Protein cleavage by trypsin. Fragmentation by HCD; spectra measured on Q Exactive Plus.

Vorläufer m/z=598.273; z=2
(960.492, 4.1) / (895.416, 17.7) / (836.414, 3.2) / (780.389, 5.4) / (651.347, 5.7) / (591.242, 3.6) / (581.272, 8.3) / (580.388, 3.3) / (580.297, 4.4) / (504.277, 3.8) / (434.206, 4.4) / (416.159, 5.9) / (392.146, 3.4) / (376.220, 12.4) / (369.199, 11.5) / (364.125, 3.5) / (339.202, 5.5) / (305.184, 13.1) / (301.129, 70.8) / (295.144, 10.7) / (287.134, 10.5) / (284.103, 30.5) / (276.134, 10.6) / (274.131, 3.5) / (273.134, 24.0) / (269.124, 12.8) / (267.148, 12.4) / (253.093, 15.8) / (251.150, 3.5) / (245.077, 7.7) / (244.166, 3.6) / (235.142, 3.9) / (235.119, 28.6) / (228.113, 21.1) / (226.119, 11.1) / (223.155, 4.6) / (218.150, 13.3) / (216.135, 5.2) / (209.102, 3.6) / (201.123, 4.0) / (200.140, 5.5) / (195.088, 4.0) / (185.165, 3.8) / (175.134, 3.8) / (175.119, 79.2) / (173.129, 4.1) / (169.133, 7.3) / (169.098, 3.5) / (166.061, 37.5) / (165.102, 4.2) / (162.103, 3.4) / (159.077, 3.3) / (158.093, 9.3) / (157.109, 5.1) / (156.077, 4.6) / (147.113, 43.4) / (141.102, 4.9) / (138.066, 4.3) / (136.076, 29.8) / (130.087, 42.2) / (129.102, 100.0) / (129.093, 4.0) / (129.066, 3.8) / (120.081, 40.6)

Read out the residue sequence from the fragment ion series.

Precursor m/z 598.273 at 2+ works out to 1194.531 Da neutral mass.

y ladder, starting at 19.018 for water plus a proton, read from the C-terminus:
y1 147.113: +128.095 = K
y2 218.150: +71.037 = A
y3 305.184: +87.034 = S
y4 376.220: +71.036 = A
y5 504.277: +128.057 = Q
y6 651.347: +147.070 = F
y7 780.389: +129.042 = E
y8 895.416: +115.027 = D
Last y ion to MH+: 300.12 = a gap (could be H + Y, or N + W, in either order)

The b ladder begins at 1.007 (a proton) and is read from the N-terminus:
b2 301.129: +300.122 = a gap (could be H + Y, or N + W, in either order)
b3 416.159: +115.030 = D

Putting the steps together: <300.122>DEFQASAK. This is not a full sequence.

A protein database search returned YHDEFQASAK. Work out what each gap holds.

300.122 = YH (calculated 300.122)
Total: 1194.531 Da calculated, 1194.531 Da from the precursor.

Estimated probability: 0.99
Assigned peaks: 129.102 [y1-H2O]; 301.129 [b2]; 147.113 [y1]; 130.087 [y1-NH3]; 120.081 [immonium F]; 136.076 [immonium Y]; 273.134 [a2]; 895.416 [y8]; 218.150 [y2]; 305.184 [y3]; 269.124 [QAS-H2O internal]; 376.220 [y4]; 287.134 [QAS internal]; 416.159 [b3]; 651.347 [y6]; 200.140 [y2-H2O]; 780.389 [y7]; 434.206 [FQAS internal]; 201.123 [y2-NH3]; 504.277 [y5]; 392.146 [DEF internal]